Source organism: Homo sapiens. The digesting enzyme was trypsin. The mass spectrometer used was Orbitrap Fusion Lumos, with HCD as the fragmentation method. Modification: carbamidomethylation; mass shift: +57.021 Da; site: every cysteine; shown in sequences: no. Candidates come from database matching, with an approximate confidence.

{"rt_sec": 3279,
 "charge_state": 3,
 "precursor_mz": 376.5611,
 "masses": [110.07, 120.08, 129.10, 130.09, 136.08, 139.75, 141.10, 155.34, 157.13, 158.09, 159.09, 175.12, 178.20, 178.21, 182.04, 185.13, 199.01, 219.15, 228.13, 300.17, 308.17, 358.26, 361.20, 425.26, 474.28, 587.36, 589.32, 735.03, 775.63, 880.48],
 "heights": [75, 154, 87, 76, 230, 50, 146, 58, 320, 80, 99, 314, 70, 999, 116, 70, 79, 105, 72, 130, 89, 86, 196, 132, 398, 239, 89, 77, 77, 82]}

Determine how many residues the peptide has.
8 amino acid residues.

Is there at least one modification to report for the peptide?
Yes. Mods: a diglycine remnant of ubiquitin on K4.

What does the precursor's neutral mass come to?
Mass (neutral) 1126.661 Da, computed as (m/z − 1.00728) × 3.

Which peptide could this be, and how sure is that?
AINK(gg)ILWR
Confidence: 0.99

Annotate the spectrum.
175.12 -> y(1) | 361.20 -> y(2) | 474.28 -> y(3) | 587.36 -> y(4) | 185.13 -> b(2) | 158.09 -> y(1)-NH3 | 157.13 -> a(2) | 159.09 -> immonium W

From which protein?
Lethal(2) giant larvae protein homolog 1 (LLGL1, Q15334), residues 290 to 297.